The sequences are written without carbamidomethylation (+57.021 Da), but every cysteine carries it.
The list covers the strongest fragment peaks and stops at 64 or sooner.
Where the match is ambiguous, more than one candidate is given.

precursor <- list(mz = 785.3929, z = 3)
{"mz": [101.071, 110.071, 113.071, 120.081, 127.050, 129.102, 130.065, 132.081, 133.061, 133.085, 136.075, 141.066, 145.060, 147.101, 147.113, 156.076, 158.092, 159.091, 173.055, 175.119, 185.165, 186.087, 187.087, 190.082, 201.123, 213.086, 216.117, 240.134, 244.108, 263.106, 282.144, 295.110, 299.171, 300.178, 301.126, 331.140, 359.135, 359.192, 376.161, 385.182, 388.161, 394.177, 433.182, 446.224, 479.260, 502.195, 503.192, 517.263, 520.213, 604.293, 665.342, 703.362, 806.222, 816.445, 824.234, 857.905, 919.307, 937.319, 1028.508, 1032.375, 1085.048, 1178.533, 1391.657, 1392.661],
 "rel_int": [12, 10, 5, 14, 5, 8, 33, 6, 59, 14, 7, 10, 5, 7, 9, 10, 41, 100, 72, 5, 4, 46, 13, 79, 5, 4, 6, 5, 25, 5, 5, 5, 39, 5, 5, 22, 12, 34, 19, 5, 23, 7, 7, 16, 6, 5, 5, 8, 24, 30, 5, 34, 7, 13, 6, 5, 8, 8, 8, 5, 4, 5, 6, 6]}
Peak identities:
147.113  y1
359.192  y3
446.224  y4
517.263  y5
604.293  y6
703.362  y7
816.445  y8
1391.657  y14
857.905  y16++
1028.508  y19++
1085.048  y20++
186.087  b2
299.171  b3
129.102  y1-H2O
282.144  b3-NH3
1392.661  b13-H2O
158.092  a2
127.050  internal GS-H2O
145.060  internal GS
173.055  internal DG
213.086  internal PD
479.260  internal LDLH
101.071  Imm-Q
110.071  Imm-H
159.091  Imm-W
Call: NAILDLHWTSDGSQIVSASPDK 99%
Modified residues: none | Intensity explained: 51% | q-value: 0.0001 | Organism: Arabidopsis thaliana | Measured neutral mass: 2353.157 Da

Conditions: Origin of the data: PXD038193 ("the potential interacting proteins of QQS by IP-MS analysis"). Sample organism: Arabidopsis thaliana. The sample: material: anthers; time: flower stage 12-15; genotype: QQS overexpression (35S:QQS-GFP); extract: anti-GFP immunoprecipitation. The digestion used trypsin. Peptides were fragmented with HCD and the spectra were recorded on LTQ.